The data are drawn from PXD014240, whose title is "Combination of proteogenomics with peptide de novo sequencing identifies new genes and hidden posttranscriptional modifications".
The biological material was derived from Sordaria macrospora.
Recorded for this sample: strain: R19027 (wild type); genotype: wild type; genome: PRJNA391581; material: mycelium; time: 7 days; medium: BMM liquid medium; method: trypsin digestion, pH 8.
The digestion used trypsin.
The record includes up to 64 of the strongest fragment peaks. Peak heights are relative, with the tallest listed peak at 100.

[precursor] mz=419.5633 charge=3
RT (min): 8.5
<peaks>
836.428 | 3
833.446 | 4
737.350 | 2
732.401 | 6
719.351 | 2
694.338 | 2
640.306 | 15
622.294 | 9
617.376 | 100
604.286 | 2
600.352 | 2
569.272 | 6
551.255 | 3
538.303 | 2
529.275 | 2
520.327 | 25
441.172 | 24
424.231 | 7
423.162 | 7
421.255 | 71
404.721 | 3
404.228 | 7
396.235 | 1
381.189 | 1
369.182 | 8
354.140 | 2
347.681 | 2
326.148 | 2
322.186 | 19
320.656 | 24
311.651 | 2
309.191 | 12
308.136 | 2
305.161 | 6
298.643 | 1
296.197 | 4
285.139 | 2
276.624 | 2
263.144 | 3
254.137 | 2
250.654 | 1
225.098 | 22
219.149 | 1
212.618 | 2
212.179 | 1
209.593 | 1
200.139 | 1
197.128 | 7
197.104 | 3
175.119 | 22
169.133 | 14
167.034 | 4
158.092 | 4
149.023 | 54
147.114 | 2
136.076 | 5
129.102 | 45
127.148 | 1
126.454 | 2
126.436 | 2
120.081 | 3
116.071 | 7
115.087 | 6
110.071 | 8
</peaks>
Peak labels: imm(H) at 110.071; imm(F) at 120.081; y1-NH3 at 158.092; int PV-CO at 169.133; y1 at 175.119; int SH-CO at 197.104; int PV at 197.128; b2 at 200.139; b4++ at 212.618; int SH at 225.098; b5-H2O++ at 254.137; b5++ at 263.144; int PVV at 296.197; y2-NH3 at 305.161; int SHT-H2O at 308.136; y5++ at 309.191; b6-H2O++ at 311.651; b6++ at 320.656; y2 at 322.186; int SHT at 326.148; int HTD at 354.140; b7++ at 369.182; a4 at 396.235; y3-NH3 at 404.228; y3 at 421.255; b4 at 424.231; int SHTD at 441.172; y4 at 520.327; y9++ at 529.275; y5-NH3 at 600.352; y5 at 617.376; b6-H2O at 622.294; b6 at 640.306; b7-H2O at 719.351; y6 at 732.401; b7 at 737.350; y7 at 833.446; b8 at 836.428
Rank 1: AKSHTDPVVFR
Certainty: firm, 98%
Chemical formula: C56H89N17O16
Matched intensity: 73%
Protein match: F-box domain-containing protein (SMACR_02533, A0A8S8ZLJ6)
Residues: 278-288
Species: Sordaria macrospora
Measured neutral mass: 1255.668 Da
Order taken from the database: A1-K2, S3-H4